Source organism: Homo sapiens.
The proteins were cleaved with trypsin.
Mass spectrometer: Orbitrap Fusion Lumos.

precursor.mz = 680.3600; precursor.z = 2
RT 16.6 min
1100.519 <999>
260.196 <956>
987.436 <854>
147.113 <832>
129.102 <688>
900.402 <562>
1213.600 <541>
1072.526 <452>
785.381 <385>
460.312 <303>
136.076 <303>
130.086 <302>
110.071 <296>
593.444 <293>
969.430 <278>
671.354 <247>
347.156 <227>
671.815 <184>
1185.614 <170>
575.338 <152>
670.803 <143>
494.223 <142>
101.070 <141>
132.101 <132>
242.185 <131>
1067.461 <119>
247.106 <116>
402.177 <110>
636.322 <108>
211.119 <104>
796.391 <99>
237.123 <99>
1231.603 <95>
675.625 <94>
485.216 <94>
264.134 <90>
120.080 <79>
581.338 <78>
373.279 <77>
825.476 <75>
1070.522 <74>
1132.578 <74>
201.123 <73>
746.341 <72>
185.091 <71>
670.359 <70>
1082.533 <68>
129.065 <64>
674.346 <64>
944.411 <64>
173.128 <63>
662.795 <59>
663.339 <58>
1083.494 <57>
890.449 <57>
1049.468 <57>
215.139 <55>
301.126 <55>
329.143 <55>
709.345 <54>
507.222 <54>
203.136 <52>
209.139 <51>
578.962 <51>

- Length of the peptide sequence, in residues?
  The peptide has 12 residues.

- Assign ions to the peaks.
  147.113 y1, 260.196 y2, 373.279 y3, 460.312 y4, 575.338 y5, 890.449 y8, 1132.578 y10, 670.359 b6, 785.381 b7, 900.402 b8, 987.436 b9, 494.223 b9++, 1100.519 b10, 1213.600 b11, 129.102 y1-H2O, 130.086 y1-NH3, 242.185 y2-H2O, 636.322 y11-NH3++, 211.119 b2-NH3, 969.430 b9-H2O, 485.216 b9-H2O++, 1083.494 b10-NH3, 1072.526 a10, 1185.614 a11, 671.354 precursor-H2O++, 173.128 int SI-CO, 201.123 int SI

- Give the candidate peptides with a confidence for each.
  ARELAEDDSILK
P(correct): 0.99

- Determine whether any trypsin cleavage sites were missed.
  Yes; the enzyme missed 1, after R2.